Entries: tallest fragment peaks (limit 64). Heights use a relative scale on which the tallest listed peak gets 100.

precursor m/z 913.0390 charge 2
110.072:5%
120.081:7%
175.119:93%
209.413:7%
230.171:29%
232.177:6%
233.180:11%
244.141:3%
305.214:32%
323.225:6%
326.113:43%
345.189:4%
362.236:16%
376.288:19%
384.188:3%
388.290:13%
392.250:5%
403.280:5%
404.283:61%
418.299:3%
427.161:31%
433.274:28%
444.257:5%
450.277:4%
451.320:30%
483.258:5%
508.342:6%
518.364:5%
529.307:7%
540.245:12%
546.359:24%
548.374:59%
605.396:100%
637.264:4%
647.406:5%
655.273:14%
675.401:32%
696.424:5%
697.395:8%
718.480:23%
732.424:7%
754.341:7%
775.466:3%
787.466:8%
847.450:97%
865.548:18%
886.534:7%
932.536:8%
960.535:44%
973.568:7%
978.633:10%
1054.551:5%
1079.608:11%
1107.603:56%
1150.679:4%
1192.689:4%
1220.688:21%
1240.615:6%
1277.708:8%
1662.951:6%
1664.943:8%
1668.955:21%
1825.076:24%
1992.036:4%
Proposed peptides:
#1 [TMTpro]-GALEGDLFIGPK[TMTpro] - 0.50
#2 [TMTpro]-GALEGDIFIGPK[TMTpro] - 0.50
These differ only by I and L, which have the same mass.
Observed mass: 1824.063 Da
Peaks accounted for (first sequence): y3 605.40 | b6 847.45 | y2 548.37 | b8 1107.60 | b7 960.54 | tag ion 305.21 | b4 675.40 | y1 451.32 | b2 433.27 | prec 1825.08 | b3 546.36 | y4 718.48 | b9 1220.69 | y5 865.55 | b1 362.24 | a8 1079.61 | y6 978.63 | b10 1277.71 | a7 932.54 | imm. F 120.08 | b5 732.42 | a3 518.36 | a4 647.41 | a9 1192.69 | y8 1150.68

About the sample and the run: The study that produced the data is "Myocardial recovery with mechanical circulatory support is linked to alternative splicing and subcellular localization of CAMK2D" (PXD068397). Derived from Homo sapiens. Proteins were subjected to digestion with trypsin. Instrument for these spectra: Q Exactive HF-X. Multiply charged fragments may be listed at their singly charged m/z, since the data were charge-deconvoluted.